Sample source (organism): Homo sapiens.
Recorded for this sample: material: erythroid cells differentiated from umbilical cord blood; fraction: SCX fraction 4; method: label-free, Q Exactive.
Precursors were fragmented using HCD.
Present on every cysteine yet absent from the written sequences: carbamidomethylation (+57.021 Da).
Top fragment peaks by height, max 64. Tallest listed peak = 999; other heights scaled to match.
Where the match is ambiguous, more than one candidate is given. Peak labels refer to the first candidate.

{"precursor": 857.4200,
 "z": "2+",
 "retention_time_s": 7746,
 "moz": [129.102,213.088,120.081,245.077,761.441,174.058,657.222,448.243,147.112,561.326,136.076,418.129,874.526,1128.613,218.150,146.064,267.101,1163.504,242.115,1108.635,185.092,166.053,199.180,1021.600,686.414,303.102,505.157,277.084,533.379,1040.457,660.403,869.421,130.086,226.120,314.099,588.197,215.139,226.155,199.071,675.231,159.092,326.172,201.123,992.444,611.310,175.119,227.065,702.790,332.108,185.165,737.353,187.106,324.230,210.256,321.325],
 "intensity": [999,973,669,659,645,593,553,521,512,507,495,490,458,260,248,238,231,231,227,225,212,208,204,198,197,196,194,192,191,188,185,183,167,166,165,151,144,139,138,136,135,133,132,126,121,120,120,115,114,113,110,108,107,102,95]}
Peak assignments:
- y1, 147.112
- y2, 218.150
- y4, 448.243
- y5, 561.326
- y6, 660.403
- y7, 761.441
- y8, 874.526
- y9, 1021.600
- y10, 1108.635
- b1, 174.058
- b2, 303.102
- b3, 418.129
- b4, 505.157
- y1-H2O, 129.102
- y1-NH3, 130.086
- y2-NH3, 201.123
- b5-H2O, 588.197
- b6-H2O, 675.231
- a1, 146.064
- internal-IT, 215.139
- internal-ED-H2O, 227.065
- internal-ED, 245.077
- internal-EDS-H2O, 314.099
- internal-EDS, 332.108
- immonium F, 120.081
Assignment: [Acetyl]-MEDSTSFITVITEAK
Confidence: 99%
Modified residues: acetylation on the N-terminus | Chemical formula: C74H120N16O28S | Theoretical neutral mass: 1712.8179 Da | Protein match: Oxysterol-binding protein 2 (OSBP2, Q969R2) | Residues: 456-470 | Protein's organism: Homo sapiens | Measured neutral mass: 1712.825 Da | Residues whose order the peaks leave open: T12-E13